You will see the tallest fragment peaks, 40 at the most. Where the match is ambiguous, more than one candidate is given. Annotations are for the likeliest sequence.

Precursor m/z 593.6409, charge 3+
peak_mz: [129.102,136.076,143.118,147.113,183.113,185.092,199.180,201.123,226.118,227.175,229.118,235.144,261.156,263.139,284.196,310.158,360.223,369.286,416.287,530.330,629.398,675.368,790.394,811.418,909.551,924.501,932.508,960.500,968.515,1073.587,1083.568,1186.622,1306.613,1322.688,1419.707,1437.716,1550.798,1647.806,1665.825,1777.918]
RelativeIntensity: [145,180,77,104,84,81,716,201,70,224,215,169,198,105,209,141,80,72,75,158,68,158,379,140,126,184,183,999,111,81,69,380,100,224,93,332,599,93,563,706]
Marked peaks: 147.113 is y1+ +K | 261.156 is y2+ +N | 360.223 is y3+ +V | 530.330 is y5+ +GL | 629.398 is y6+ +V | 968.515 is y9+ +SDH | 1322.688 is y10+ +K[Biotin] | 1437.716 is y11+ +D | 1550.798 is y12+ +L | 1665.825 is y13+ +D | 229.118 is b2+ +LD | 1306.613 is b10+ | 129.102 is y1-H2O+ | 1647.806 is y13-H2O+ | 201.123 is a2+
Hits:
1) LDLDK[Biotin]SDHVGLVNK (0.90)
Elemental formula: C77H127N21O25S
Calculated mass: 1777.9033 Da
Bond coverage: 11 of 13
Order not fixed by the main ion series: S6-H8

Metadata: The biological source of the sample is Arabidopsis thaliana. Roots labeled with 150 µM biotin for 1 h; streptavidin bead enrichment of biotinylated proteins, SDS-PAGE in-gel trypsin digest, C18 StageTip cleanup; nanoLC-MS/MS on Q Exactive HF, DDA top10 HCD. The sample: strain: Col-0; material: root; treatment: biotin 150 µM, 1 h; extract: streptavidin pull-down of biotinylated proteins. Digestion was done with trypsin. The instrument in this experiment was Q Exactive HF. Multiply charged fragments may be listed at their singly charged m/z, since the data were charge-deconvoluted.